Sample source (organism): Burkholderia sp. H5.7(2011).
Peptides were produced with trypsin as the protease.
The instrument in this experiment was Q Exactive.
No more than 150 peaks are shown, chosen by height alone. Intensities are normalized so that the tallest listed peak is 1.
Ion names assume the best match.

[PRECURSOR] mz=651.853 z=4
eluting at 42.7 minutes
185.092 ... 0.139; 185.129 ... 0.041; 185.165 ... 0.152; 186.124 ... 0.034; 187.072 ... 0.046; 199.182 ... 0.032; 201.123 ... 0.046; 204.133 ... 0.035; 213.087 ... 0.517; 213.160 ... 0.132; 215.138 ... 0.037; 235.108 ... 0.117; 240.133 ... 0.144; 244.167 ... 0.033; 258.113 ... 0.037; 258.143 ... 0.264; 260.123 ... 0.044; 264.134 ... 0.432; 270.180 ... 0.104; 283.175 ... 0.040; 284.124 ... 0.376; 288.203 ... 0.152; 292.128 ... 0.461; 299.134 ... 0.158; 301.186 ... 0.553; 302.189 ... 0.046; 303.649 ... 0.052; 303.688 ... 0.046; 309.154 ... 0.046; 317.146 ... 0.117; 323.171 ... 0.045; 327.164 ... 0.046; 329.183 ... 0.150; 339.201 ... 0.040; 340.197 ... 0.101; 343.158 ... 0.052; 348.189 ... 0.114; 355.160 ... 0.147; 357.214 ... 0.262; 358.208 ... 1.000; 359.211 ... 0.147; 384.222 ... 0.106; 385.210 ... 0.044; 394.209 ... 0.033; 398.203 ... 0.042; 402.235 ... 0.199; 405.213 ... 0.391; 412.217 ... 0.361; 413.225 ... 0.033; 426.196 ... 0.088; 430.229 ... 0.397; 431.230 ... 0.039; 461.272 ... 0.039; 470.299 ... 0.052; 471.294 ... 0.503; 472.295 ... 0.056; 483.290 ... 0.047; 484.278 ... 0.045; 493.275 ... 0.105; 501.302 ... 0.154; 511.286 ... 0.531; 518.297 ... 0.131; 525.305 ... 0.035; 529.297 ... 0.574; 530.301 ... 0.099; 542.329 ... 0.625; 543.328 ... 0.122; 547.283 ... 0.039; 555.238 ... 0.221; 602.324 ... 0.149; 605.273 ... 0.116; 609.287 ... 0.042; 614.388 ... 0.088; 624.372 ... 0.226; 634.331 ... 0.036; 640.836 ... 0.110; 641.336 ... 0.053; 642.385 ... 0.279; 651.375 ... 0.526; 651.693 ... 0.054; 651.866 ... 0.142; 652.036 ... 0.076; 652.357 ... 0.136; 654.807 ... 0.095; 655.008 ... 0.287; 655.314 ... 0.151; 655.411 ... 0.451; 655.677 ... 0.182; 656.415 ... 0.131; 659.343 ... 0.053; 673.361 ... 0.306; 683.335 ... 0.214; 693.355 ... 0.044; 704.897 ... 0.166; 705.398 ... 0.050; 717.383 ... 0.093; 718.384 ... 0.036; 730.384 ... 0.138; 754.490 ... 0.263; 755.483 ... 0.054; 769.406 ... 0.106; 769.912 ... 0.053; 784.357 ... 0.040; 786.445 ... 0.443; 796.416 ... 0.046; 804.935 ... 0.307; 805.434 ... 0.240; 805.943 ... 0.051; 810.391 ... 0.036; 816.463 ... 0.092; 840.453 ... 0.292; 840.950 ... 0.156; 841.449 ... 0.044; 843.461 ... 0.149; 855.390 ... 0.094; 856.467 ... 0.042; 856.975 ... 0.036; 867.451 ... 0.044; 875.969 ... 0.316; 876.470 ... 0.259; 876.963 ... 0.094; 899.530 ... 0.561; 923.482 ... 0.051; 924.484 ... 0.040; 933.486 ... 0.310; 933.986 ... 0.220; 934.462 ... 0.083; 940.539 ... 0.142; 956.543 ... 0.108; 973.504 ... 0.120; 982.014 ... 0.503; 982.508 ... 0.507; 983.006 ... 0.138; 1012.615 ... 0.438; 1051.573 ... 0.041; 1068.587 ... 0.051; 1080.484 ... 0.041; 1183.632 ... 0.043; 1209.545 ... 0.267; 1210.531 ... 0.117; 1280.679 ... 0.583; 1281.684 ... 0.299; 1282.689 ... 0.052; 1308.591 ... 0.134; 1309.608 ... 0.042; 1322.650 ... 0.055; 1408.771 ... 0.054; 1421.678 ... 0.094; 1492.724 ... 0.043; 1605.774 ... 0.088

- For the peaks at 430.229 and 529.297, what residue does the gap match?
  A gap of 99.068 fits valine (V), residue mass 99.068.

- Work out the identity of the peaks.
  204.133 = y2 +GK | 301.186 = y3 +P | 358.208 = y4 +G | 471.294 = y5 +I | 542.329 = y6 +A | 655.411 = y7 +L | 754.490 = y8 +V | 940.539 = y10 +GE | 1068.587 = y11 +Q | 1183.632 = y12 +D | 1280.679 = y13 +P | 640.836 = y13^2+ | 1408.771 = y14 +K | 704.897 = y14^2+ | 769.406 = y15^2+ +E | 804.935 = y16^2+ +A | 840.453 = y17^2+ +A | 875.969 = y18^2+ +A | 933.486 = y19^2+ +D | 982.014 = y20^2+ +P | 655.008 = y20^3+ | 260.123 = b3 +TAS | 317.146 = b4 +G | 430.229 = b5 +I | 529.297 = b6 +V | 642.385 = b7 +I | 186.124 = y2-H2O | 283.175 = y3-H2O | 340.197 = y4-H2O | 525.305 = y6-NH3 | 1051.573 = y11-NH3 | 796.416 = y16-NH3^2+ | 867.451 = y18-NH3^2+ | 973.504 = y20-NH3^2+ | 299.134 = b4-H2O | 412.217 = b5-H2O | 511.286 = b6-H2O | 624.372 = b7-H2O | 402.235 = a5 | 501.302 = a6 | 614.388 = a7 | 185.092 = int. PD-CO | 185.129 = int. LA | 185.165 = int. IV-CO | 187.072 = int. DA | 213.087 = int. PD | 213.160 = int. IV | 240.133 = int. EK-H2O | 258.143 = int. EK | 270.180 = int. GIV | 284.124 = int. PDA | 329.183 = int. AEK | 339.201 = int. AIGP | 343.158 = int. AAAE | 355.160 = int. PDAA | 357.214 = int. SGIV | 426.196 = int. PDAAA | 555.238 = int. PDAAAE | 302.189 = y3 M+1 | 359.211 = y4 M+1 | 431.230 = b5 M+1 | 472.295 = y5 M+1 | 530.301 = b6 M+1 | 543.328 = y6 M+1 | 641.336 = y13^2+ M+1 | 656.415 = y7 M+1 | 705.398 = y14^2+ M+1 | 769.912 = y15^2+ M+1 | 805.434 = y16^2+ M+1 | 840.950 = y17^2+ M+1 | 841.449 = y17^2+ M+2 | 876.470 = y18^2+ M+1 | 933.986 = y19^2+ M+1 | 982.508 = y20^2+ M+1 | 983.006 = y20^2+ M+2 | 1281.684 = y13 M+1 | 1282.689 = y13 M+2

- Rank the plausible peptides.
  TASGIVIPDAAAEKPDQGEVLAIGPGK, 99%

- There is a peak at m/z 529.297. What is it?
  m/z 529.297, ion b6, the first 6 residues (TASGIV), charge 1+.